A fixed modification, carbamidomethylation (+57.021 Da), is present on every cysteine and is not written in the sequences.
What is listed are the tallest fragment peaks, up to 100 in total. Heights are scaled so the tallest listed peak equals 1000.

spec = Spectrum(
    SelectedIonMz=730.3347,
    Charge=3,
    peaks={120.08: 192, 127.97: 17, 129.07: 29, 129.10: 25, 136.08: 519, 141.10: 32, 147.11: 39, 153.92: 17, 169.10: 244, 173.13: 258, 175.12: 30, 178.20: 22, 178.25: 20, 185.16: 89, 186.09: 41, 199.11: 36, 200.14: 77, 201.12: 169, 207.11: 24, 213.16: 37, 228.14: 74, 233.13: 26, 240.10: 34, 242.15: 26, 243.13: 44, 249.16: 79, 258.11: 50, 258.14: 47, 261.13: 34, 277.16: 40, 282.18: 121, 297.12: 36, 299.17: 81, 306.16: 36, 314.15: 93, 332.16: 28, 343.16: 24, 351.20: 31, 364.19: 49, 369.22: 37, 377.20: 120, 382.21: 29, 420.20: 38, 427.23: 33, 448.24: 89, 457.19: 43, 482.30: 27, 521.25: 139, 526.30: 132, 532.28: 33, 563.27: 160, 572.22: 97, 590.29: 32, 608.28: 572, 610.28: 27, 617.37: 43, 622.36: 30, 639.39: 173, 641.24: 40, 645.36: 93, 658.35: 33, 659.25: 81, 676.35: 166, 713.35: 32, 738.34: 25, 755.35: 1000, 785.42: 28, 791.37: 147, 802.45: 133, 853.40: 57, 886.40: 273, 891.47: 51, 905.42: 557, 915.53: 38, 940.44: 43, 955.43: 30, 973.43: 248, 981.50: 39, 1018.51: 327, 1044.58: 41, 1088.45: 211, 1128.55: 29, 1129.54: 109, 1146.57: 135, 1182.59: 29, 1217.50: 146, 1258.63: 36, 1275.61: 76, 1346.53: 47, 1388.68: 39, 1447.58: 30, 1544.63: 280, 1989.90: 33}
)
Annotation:
  175.12 y1 +R
  306.16 y2 +M
  420.20 y3 +N
  521.25 y4 +T
  261.13 y4++
  608.28 y5 +S
  755.35 y6 +F
  886.40 y7 +M
  973.43 y8 +S
  1088.45 y9 +D
  1217.50 y10 +E
  1346.53 y11 +E
  1447.58 y12 +T
  1544.63 y13 +P
  201.12 b2 +SL
  364.19 b3 +Y
  532.28 b5 +PA
  645.36 b6 +L
  173.13 a2
  617.37 a6
  141.10 PA-CO internal
  169.10 PA internal
  199.11 PT internal
  249.16 LY-CO internal
  277.16 LY internal
  282.18 PAL internal
  332.16 YPA internal
  457.19 PTEE internal
  572.22 PTEED internal
  659.25 PTEEDS internal
  120.08 immonium F
  136.08 immonium Y
Match: SLYPALPTEEDSMFSTNMR, near certain
Calculated monoisotopic mass: 2187.9817 Da; Bond coverage: 16 of 18; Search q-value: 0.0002; Measured neutral mass: 2187.982 Da

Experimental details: Species in the dataset: Spodoptera frugiperda and Trichoplusia ni. Recorded for this sample: strain: High Five; material: cells; extract: tryptic peptides, high pH reversed-phase prefractionated; method: MaxQuant Andromeda peak list, HCD FTMS. The peptides result from digestion with trypsin. The software merged each recognised isotope cluster into one peak at charge 1.